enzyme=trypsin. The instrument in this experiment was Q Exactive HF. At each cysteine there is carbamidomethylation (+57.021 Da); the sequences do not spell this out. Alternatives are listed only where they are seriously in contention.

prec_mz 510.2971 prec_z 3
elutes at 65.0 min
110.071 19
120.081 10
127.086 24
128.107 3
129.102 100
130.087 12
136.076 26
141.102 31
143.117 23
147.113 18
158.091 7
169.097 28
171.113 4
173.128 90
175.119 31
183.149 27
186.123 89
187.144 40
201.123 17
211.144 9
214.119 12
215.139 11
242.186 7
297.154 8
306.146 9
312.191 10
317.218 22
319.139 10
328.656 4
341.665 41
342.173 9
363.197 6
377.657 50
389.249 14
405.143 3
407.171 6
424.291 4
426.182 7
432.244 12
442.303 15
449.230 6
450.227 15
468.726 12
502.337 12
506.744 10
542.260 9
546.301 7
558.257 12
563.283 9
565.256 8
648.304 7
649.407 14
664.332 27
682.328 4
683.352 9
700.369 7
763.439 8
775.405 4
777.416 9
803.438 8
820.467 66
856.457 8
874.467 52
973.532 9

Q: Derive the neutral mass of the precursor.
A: It comes to 1527.869 Da, via (m/z − 1.00728) × 3.

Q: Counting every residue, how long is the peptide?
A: Peptide length = 14 residues.

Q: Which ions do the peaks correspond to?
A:
- 129.102: y(1)-H2O+
- 130.087: y(1)-NH3+
- 147.113: y(1)+
- 186.123: a(2)+
- 214.119: b(2)+
- 242.186: y(2)-H2O+
- 297.154: b(3)-H2O+
- 312.191: internal PLT
- 317.218: y(3)+
- 405.143: internal TMDG
- 432.244: y(4)+
- 442.303: internal VTIK
- 558.257: internal PLTMD
- 563.283: y(5)+
- 664.332: y(6)+
- 777.416: y(7)+
- 856.457: y(8)-H2O+
- 874.467: y(8)+
- 973.532: y(9)+

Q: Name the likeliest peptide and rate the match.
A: NVTIKVPLTMDGLK
Reliability: 0.99

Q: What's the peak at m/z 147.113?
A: The signal at m/z 147.113 is annotated y(1)+: the last residue (K), charge 1+.